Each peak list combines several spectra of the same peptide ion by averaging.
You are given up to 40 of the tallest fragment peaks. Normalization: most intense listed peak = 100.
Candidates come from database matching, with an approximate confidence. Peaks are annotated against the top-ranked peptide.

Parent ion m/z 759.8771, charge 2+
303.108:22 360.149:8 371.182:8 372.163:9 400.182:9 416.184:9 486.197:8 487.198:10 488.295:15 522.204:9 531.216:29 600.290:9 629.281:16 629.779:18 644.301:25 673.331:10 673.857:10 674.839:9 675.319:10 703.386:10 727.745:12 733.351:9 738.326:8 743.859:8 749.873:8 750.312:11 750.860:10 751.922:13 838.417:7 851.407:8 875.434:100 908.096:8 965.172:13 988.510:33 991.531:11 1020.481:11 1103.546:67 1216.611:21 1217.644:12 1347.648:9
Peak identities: 488.295 -> y4; 703.386 -> y6 +SQ; 875.434 -> y8 +N(deam)G; 988.510 -> y9 +L; 1103.546 -> y10 +D; 1216.611 -> y11 +I; 1347.648 -> y12 +M; 303.108 -> b3 +GNM; 416.184 -> b4 +I; 531.216 -> b5 +D; 644.301 -> b6 +L; 600.290 -> y11-NH3++; 750.860 -> prec-H2O++; 360.149 -> int. MID
First choice: GNMIDLN(deam)GSQVEIK (98%)
Modified residues: deamidation on N7
Chemical formula: C63H107N17O24S
Matched intensity: 58%
Bonds covered: 7 of 13
Residues whose order the peaks leave open: G1-N2, N7-G8, S9-Q10, V11-K14

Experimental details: Origin (species): Zea mays. Method used for fragmentation: CID.